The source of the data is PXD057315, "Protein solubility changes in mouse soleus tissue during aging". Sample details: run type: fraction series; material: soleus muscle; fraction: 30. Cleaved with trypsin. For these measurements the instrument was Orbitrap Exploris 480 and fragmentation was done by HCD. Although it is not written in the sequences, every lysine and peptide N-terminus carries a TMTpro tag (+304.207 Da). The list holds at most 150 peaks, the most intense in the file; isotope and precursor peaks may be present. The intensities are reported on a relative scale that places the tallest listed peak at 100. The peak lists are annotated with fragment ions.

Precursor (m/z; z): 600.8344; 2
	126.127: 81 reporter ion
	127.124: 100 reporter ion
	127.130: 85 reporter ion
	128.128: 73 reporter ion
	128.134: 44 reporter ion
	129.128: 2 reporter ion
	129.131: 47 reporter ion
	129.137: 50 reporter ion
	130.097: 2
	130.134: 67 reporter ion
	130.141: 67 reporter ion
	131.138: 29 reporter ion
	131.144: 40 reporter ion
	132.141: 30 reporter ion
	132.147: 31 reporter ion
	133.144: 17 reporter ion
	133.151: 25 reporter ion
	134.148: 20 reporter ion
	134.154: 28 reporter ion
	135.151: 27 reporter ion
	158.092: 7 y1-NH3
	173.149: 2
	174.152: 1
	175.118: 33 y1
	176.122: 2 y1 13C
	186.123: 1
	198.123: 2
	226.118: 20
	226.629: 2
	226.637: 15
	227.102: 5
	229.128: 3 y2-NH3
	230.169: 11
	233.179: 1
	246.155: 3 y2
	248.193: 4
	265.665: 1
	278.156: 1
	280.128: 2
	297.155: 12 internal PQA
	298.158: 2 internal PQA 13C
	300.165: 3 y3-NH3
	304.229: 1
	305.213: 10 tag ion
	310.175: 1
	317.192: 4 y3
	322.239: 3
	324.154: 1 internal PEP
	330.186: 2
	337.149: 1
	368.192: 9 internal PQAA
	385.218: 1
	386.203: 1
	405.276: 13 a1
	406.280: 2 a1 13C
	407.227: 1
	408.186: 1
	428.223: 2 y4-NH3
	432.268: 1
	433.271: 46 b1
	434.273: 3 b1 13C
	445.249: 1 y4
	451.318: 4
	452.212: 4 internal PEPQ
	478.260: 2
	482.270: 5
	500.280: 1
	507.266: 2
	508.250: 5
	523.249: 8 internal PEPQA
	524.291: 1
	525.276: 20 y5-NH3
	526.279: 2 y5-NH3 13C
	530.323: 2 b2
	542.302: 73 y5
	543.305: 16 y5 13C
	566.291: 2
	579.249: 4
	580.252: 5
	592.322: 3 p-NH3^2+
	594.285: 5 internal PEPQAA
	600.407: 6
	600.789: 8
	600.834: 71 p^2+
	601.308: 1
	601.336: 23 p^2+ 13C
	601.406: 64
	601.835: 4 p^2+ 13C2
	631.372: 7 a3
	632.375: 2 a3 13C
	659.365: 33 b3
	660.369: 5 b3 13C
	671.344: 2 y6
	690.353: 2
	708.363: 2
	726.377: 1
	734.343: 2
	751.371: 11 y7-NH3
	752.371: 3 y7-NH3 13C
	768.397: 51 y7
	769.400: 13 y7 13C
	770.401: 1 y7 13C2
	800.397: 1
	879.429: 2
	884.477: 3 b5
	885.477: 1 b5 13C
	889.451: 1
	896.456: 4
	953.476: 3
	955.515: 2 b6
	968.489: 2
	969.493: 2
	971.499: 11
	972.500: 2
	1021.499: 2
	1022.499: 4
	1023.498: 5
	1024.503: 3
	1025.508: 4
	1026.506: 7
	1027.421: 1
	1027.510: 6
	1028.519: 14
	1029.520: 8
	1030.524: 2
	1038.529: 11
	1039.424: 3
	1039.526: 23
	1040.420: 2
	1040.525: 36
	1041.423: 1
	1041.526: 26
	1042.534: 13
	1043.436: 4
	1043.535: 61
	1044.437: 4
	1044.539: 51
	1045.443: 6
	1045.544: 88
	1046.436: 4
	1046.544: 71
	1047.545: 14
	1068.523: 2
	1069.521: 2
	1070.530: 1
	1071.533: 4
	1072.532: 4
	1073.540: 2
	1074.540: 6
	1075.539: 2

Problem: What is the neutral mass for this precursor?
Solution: The expression (m/z − 1.00728) × 2 evaluates to 1199.654 Da.

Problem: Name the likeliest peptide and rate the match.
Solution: QPEPQAAR
Confidence: 0.99

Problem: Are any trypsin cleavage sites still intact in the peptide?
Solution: None.

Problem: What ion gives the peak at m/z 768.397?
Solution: You are looking at y7 at m/z 768.397, which corresponds to the last 7 residues (PEPQAAR), charge 1+.

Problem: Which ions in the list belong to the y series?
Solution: y1, y2, y3, y4, y5, y6 and y7.

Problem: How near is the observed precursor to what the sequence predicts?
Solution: The calculated m/z equals 600.8364; accordingly, the error equals -3.4 ppm.